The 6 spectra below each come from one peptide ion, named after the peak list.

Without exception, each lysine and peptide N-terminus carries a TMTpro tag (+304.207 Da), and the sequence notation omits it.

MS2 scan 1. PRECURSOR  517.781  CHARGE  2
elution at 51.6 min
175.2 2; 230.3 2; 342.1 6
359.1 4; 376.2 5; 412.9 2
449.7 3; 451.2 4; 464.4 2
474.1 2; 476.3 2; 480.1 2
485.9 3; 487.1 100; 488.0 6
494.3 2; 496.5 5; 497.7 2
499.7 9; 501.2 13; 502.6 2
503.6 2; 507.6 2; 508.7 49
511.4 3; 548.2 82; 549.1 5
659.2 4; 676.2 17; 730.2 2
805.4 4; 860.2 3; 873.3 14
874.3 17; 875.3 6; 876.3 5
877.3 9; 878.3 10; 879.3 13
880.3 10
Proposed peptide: AGDGAPSR (prob. 90%)
Protein: Isoform 2 of Negative elongation factor B (NELFB, Q8WX92-2)
Position in protein: 34-41
Residues the ladder does not order: G2-D3, G4-A5, P6-S7
Assignments: 359.1 is y3; 487.1 is y5; 659.2 is y7; 376.2 is b1; 548.2 is b3; 676.2 is b5; 860.2 is b7; 342.1 is y3-NH3; 508.7 is precursor-H2O^2; 488.0 is y5 M+1; 549.1 is b3 M+1

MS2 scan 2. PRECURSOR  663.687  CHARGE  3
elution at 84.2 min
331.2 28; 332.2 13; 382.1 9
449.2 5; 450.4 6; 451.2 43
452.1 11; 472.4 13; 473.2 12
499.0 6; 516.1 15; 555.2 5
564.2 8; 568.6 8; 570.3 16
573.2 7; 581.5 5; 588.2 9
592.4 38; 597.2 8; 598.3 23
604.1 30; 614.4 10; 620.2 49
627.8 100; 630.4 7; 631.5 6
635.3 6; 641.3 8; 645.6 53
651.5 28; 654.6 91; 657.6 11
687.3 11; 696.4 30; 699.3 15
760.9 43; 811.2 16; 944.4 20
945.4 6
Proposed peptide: DLQYSTDYTFK (prob. 90%)
Protein: Receptor-type tyrosine-protein phosphatase C (PTPRC, P08575)
Position in protein: 543-553
Residues the ladder does not order: D1-D7
Assignments: 451.2 is y1; 598.3 is y2; 699.3 is y3; 564.2 is b7^2; 645.6 is b8^2; 696.4 is b9^2; 555.2 is b7-H2O^2; 687.3 is b9-H2O^2; 760.9 is b10-H2O^2; 657.6 is precursor-H2O^3; 452.1 is y1 M+1

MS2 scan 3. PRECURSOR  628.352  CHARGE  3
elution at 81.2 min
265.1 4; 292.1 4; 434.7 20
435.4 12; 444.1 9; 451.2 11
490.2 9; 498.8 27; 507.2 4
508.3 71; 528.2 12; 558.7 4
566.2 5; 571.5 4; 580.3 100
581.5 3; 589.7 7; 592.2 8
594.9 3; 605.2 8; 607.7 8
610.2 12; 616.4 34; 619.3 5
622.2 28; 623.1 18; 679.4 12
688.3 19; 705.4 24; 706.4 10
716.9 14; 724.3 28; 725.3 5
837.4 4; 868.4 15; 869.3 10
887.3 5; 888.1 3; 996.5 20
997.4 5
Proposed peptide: TSVLYQYTDGK (prob. 99%)
Protein: Ras-related protein Rab-27A (RAB27A, P51159)
Position in protein: 23-33
Residues the ladder does not order: T1-V3, T8-D9
Assignments: 451.2 is y1; 724.3 is y4; 887.3 is y5; 444.1 is y5^2; 589.7 is y7^2; 592.2 is b3; 705.4 is b4; 868.4 is b5; 434.7 is b5^2; 996.5 is b6; 498.8 is b6^2; 580.3 is b7^2; 688.3 is b9^2; 716.9 is b10^2; 605.2 is y3-H2O; 679.4 is b9-H2O^2; 508.3 is y2 or y6^2; 706.4 is b4 M+1; 725.3 is y4 M+1; 869.3 is b5 M+1

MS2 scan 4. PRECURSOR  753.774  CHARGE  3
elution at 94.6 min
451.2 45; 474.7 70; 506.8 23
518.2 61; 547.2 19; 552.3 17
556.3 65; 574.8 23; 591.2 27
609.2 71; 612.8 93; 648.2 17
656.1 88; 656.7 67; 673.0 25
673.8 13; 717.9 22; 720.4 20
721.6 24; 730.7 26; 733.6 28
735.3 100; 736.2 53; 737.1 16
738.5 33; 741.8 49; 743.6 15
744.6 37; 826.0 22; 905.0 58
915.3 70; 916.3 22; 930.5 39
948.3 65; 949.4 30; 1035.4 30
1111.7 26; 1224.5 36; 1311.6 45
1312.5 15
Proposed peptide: ELPAAEPVLSPLEGTK (prob. 99%)
Protein: Polymerase delta-interacting protein 3 (POLDIP3, Q9BY77)
Position in protein: 266-281
Residues the ladder does not order: E1-L2, P3-E6, P11-L12
Assignments: 451.2 is y1; 552.3 is y2; 609.2 is y3; 738.5 is y4; 948.3 is y6; 474.7 is y6^2; 1035.4 is y7; 518.2 is y7^2; 574.8 is y8^2; 673.0 is y10^2; 547.2 is b2; 915.3 is b6; 506.8 is b7^2; 556.3 is b8^2; 1224.5 is b9; 612.8 is b9^2; 1311.6 is b10; 656.1 is b10^2; 826.0 is b13^2; 905.0 is b15^2; 591.2 is y3-H2O; 916.3 is b6 M+1; 949.4 is y6 M+1; 1312.5 is b10 M+1

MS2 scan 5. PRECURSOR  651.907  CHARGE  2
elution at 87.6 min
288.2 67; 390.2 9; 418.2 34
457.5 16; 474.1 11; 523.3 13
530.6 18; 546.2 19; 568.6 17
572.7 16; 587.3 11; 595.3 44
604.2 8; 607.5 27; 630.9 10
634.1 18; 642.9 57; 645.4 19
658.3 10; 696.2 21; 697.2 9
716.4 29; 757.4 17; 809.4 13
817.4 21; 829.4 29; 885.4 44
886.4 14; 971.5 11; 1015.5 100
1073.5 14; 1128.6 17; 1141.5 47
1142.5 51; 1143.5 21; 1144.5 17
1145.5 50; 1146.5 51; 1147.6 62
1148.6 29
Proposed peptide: LQVALGELR (prob. 99%)
Protein: E3 ubiquitin-protein ligase TRIM21 (TRIM21, P19474)
Position in protein: 139-147
Residues the ladder does not order: G6-E7
Assignments: 288.2 is y2; 474.1 is y4; 587.3 is y5; 658.3 is y6; 757.4 is y7; 885.4 is y8; 418.2 is b1; 546.2 is b2; 645.4 is b3; 716.4 is b4; 829.4 is b5; 1015.5 is b7; 1128.6 is b8; 390.2 is a1; 642.9 is precursor-H2O^2

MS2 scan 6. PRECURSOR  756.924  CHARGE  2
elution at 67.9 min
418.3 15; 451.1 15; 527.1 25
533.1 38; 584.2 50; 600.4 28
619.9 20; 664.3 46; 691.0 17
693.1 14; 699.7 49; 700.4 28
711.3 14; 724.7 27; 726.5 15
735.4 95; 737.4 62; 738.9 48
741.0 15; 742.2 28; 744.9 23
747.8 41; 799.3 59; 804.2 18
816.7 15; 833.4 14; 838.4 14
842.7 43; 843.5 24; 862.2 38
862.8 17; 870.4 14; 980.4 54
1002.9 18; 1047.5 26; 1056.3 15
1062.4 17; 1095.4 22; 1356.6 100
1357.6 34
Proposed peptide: IDAAEEEK (prob. 90%)
Protein: Troponin I, fast skeletal muscle (TNNI2, P48788)
Position in protein: 72-79
Residues the ladder does not order: none
Assignments: 451.1 is y1; 838.4 is y4; 980.4 is y6; 1095.4 is y7; 418.3 is b1; 533.1 is b2; 804.2 is b5; 1062.4 is b7; 747.8 is precursor-H2O^2

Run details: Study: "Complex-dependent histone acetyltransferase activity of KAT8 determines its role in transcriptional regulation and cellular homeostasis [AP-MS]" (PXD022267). Organism: Homo sapiens. Sample details: strain: THP-1; material: cells, anti-FLAG immunoprecipitate; treatment: anti-FLAG pull-down; mixed bait: parental, FLAG-KANSL2, FLAG-KANSL3, FLAG-KAT8. Protein digestion was performed with trypsin. Data were collected with CID fragmentation on Orbitrap Fusion Lumos. Fragment masses are of low resolution, good to about 0.5 m/z.